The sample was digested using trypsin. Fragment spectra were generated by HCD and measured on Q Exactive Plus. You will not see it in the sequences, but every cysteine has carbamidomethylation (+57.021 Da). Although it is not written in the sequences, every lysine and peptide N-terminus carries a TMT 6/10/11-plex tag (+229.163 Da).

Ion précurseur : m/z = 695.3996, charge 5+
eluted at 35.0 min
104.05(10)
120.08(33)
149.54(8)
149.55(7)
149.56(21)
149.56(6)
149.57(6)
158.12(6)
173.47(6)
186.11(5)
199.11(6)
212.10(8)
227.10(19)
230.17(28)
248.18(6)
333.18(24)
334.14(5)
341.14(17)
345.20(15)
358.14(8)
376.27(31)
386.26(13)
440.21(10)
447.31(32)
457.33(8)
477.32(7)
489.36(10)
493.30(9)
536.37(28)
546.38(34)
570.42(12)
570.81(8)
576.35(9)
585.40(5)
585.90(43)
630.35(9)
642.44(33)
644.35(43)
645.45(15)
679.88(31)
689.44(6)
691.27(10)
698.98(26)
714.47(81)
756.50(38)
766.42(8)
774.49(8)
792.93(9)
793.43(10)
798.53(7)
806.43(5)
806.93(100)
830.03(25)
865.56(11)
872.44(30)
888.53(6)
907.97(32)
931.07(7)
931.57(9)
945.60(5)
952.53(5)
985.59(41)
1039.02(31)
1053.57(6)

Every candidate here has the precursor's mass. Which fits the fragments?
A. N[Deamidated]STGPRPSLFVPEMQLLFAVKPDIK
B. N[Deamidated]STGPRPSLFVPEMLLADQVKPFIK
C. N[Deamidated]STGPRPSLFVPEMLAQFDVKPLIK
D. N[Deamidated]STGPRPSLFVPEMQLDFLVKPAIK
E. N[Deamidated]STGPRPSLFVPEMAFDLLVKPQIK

E fits best.

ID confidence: 0.99
Fragment matches:
y1	376.27
y2	489.36
y4	714.47
y5²⁺	536.37
y6²⁺	585.90
y7²⁺	642.44
y8²⁺	698.98
y9²⁺	756.50
y10²⁺	830.03
y11²⁺	865.56
y12²⁺	931.07
b1	345.20
b9²⁺	570.81
b10²⁺	644.35
b13²⁺	806.93
b14²⁺	872.44
b15²⁺	907.97
b17²⁺	1039.02
internal PE-CO	199.11
internal PE	227.10
internal AFD	334.14
internal PEM	358.14
internal VK	457.33
internal LVK	570.42
internal PEMAFD	691.27
imm(M)	104.05
imm(F)	120.08
whole tag	230.17
y12²⁺ 13C	931.57